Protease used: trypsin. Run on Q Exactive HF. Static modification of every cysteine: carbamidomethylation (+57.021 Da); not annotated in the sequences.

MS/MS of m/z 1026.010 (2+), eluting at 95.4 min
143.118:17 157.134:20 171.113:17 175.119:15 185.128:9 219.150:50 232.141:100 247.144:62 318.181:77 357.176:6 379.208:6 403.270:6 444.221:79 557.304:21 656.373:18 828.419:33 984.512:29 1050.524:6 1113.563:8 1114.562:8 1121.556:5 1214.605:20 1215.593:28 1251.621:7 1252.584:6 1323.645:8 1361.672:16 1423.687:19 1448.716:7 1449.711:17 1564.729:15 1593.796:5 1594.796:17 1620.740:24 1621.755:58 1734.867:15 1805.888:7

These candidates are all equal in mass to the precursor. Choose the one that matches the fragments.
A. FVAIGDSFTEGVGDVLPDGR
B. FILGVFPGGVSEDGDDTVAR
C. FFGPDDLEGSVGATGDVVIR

Selected: A, FVAIGDSFTEGVGDVLPDGR. Matching the b and y ions to the spectrum gives 14 for A, 3 for B and 1 for C.

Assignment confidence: very high, 99%
Assignments: 175.12 = y1 +R; 232.14 = y2 +G; 444.22 = y4 +PD; 557.30 = y5 +L; 656.37 = y6 +V; 828.42 = y8 +GD; 984.51 = y10 +GV; 1113.56 = y11 +E; 1214.61 = y12 +T; 1361.67 = y13 +F; 1448.72 = y14 +S; 1620.74 = y16 +GD; 247.14 = b2 +FV; 318.18 = b3 +A; 219.15 = a2; 143.12 = internal VA-CO; 157.13 = internal AI-CO; 171.11 = internal VA; 185.13 = internal AI; 357.18 = internal AIGD; 1114.56 = y11 13C